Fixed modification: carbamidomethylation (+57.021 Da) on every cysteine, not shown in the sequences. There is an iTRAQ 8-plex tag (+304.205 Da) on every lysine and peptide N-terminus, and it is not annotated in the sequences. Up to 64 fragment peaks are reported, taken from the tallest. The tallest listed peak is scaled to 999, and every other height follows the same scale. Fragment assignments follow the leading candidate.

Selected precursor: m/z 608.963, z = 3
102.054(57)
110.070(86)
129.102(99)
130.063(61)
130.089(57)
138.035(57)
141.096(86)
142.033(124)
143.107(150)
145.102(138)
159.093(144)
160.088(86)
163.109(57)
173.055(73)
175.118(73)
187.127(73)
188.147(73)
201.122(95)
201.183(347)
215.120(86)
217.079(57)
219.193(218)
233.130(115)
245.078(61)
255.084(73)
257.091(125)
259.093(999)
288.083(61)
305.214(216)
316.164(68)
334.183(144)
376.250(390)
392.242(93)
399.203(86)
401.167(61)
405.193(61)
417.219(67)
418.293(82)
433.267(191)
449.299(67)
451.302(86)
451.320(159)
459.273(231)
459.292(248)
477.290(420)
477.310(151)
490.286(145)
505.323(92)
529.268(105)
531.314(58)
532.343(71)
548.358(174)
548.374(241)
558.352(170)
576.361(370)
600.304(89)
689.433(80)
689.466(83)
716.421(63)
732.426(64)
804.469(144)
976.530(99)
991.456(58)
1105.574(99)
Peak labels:
102.054 → imm E
175.118 → y1
392.242 → b1
505.323 → b2
529.268 → y4
600.304 → y5
Interpretation: SLLSEFEDAPQER
P(correct): 0.90
Mods: only the fixed ones
Formula: C72[13C]7H125N20[15N]O28
Theoretical neutral mass: 1823.9208 Da
Matched intensity: 6%
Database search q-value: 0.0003
Precursor neutral mass: 1823.867 Da
Residues whose order the peaks leave open: L3-D8, P10-E12

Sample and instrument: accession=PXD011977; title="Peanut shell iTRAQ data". Taxonomy: Arachis hypogaea. Sample details: run type: fraction series; material: shell; extract: high-pH reversed-phase peptide fraction; itraq channels: mixed treatment conditions. Enzyme: trypsin. Note that the instrument was TripleTOF 5600.